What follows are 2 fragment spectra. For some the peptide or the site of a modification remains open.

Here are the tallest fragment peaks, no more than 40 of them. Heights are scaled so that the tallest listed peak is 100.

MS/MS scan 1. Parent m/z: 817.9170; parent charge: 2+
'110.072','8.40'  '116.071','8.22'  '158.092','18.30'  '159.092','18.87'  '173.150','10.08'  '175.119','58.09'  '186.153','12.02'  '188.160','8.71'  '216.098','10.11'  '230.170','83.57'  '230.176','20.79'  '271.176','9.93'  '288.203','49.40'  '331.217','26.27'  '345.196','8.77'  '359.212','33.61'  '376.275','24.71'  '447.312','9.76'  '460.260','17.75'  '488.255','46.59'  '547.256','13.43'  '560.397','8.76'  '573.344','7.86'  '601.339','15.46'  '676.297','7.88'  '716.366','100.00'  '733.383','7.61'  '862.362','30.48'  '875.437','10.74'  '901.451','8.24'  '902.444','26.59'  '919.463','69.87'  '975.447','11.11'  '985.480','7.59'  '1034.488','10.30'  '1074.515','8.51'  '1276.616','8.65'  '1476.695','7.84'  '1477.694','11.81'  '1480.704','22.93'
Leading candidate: [TMT6plex]-EELDWTTNELR
Reliability: tentative
Lower-ranked matches: [TMT6plex]-EEIDWTTNELR - tentative
The I/L forms fit the peaks equally well.
Peak labels (best match):
158.092 y1-17
159.092 Imm-W
175.119 y1
216.098 internal TN
230.170 intact tag
271.176 y2-17
288.203 y2
331.217 a1
359.212 b1
460.260 a2
488.255 b2
573.344 a3
601.339 b3
716.366 b4
733.383 y6
901.451 y7-18
902.444 b5
919.463 y7
985.480 b6-18
1034.488 y8
1276.616 y10
Probably co-isolated: [TMT6plex]-DSDEADLVLAK[TMT6plex], 2+, precursor 817.46. Ions: y1 376.275, y2 447.312, b3 547.256, y3 560.397, b4 676.297, b6 862.362, b7 975.447, b8 1074.515

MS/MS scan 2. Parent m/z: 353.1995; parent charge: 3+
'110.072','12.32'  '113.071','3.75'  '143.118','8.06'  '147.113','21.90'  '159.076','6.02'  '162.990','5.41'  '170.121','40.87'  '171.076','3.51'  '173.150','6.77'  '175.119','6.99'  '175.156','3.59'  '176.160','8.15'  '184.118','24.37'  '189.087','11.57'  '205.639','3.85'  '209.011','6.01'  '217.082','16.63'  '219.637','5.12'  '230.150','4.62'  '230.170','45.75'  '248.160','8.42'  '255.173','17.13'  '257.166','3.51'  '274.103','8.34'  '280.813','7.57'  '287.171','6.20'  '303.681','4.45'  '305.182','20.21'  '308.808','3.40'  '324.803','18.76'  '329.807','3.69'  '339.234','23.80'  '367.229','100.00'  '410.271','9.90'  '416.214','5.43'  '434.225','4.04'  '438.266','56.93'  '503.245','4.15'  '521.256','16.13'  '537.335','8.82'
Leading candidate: unassigned

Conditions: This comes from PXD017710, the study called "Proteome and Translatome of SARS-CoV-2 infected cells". The sample comes from Homo sapiens. Proteins were proteolysed with trypsin. MS/MS on Q Exactive HF, fragmentation by HCD.